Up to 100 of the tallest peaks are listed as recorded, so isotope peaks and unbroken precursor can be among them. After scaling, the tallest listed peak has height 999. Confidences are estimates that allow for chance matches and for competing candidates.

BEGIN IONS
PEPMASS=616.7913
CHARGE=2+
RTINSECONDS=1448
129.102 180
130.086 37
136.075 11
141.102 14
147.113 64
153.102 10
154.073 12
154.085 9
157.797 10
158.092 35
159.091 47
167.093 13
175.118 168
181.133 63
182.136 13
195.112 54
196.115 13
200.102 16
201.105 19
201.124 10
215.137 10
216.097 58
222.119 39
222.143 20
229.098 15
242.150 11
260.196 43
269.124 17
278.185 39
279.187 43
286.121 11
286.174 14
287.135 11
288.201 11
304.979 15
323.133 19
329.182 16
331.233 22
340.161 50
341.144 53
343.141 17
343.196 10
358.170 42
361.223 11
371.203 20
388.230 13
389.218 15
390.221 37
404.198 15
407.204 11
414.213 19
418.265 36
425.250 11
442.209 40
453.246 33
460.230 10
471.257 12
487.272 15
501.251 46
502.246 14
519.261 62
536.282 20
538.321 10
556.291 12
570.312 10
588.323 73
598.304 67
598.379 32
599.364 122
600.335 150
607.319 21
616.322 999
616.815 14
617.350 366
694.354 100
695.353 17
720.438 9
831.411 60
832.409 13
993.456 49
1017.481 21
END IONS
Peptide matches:
#1 SQWHSAPYTR (99%)
Mods: none; Chemical formula: C55H77N17O16; Theoretical neutral mass: 1231.5734 Da; Precursor error: -4.4 ppm; Explained intensity: 16%; Cleavages seen: 6 of 9; Neutral mass: 1231.568 Da; Residues the ladder does not order: S1-Q2, P7-T9
What each peak is:
| m/z | ion |
|---|---|
| 175.12 | y1 |
| 694.35 | y6 |
| 519.26 | y4-NH3 |
| 831.41 | y7 |
| 216.10 | b2 |
| 159.09 | immonium W |
| 158.09 | y1-NH3 |
| 607.32 | y5 |
| 1017.48 | y8 |
| 536.28 | y4 |
| 695.35 | y6 iso1 |
| 832.41 | y7 iso1 |
| 136.08 | immonium Y |
| 407.20 | y7-H2O 2+ |

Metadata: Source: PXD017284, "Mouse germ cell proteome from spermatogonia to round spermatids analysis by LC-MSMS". The sample was prepared from Mus musculus. Experimental condition: material: male germ cells; fraction: fraction 3. Protein digestion was performed with trypsin. The mass spectrometer used was Q Exactive HF, with HCD as the fragmentation method.